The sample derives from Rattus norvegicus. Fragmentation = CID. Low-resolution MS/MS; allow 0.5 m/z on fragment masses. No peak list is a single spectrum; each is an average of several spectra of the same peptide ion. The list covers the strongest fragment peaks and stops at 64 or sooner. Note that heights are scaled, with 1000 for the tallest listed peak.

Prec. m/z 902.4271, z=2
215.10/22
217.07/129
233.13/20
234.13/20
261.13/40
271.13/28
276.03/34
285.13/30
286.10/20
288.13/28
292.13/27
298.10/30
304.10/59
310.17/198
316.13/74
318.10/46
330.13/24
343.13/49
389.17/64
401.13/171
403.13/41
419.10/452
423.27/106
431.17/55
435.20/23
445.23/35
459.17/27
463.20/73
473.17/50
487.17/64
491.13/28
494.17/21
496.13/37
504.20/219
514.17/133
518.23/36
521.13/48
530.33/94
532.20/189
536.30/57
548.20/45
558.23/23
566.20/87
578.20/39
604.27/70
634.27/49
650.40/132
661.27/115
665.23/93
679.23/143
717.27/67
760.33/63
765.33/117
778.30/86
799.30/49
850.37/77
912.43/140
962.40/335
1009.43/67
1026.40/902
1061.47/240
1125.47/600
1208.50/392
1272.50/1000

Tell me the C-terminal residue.
Lysine (K).

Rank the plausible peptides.
TDSDIFVNM[Oxidation]DNLIYK [near certain]

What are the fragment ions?
- y2, 310.17
- y3, 423.27
- y4, 536.30
- y5, 650.40
- y6, 765.33
- y7, 912.43
- y8, 1026.40
- y9, 1125.47
- y10, 1272.50
- b2, 217.07
- b3, 304.10
- b4, 419.10
- b5, 532.20
- b6, 679.23
- b7, 778.30
- y2-H2O, 292.13
- y4-H2O, 518.23
- y8-NH3, 1009.43
- b3-H2O, 286.10
- b4-H2O, 401.13
- b5-H2O, 514.17
- b6-H2O, 661.27
- b7-H2O, 760.33
- a3, 276.03
- a5, 504.20

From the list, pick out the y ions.
y2, y3, y4, y5, y6, y7, y8, y9 and y10.

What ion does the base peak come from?
The annotation at m/z 1272.50 is y10, which stands for the last 10 residues (FVNMDNLIYK), charge 1+.

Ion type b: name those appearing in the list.
b2, b3, b4, b5, b6 and b7.

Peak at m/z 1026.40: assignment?
You are looking at y8 at m/z 1026.40, which corresponds to the last 8 residues (NMDNLIYK), charge 1+.